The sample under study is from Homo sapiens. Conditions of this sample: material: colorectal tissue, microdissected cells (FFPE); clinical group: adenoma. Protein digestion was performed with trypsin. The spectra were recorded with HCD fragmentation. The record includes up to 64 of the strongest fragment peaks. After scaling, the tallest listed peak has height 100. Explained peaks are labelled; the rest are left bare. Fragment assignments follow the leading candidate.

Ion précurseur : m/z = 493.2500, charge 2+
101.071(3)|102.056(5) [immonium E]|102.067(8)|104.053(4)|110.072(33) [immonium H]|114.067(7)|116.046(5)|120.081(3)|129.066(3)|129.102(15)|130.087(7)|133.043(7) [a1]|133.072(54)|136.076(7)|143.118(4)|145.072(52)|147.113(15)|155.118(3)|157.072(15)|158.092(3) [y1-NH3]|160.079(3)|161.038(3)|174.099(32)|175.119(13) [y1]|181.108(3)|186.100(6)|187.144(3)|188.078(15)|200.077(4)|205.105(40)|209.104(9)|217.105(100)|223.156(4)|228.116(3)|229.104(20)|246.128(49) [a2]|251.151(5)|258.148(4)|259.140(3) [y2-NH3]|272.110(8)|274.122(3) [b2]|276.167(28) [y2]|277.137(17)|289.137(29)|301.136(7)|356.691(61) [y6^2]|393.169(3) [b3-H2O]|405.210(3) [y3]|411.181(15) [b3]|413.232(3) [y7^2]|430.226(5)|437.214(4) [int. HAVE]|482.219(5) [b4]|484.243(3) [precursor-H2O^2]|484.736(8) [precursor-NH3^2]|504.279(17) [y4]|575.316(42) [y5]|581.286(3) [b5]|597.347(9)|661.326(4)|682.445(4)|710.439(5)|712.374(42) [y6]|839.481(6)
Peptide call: C[Carbamidomethyl]IHAVETR 99%
Mods: carbamidomethylation on C1; Elemental formula: C40H68N14O13S; Mass error: +4.4 ppm; Bond coverage: 7 of 7; Protein match: Rho GTPase-activating protein 26 (ARHGAP26, Q9UNA1); Location: 396-403; Species: Homo sapiens; Neutral mass: 984.485 Da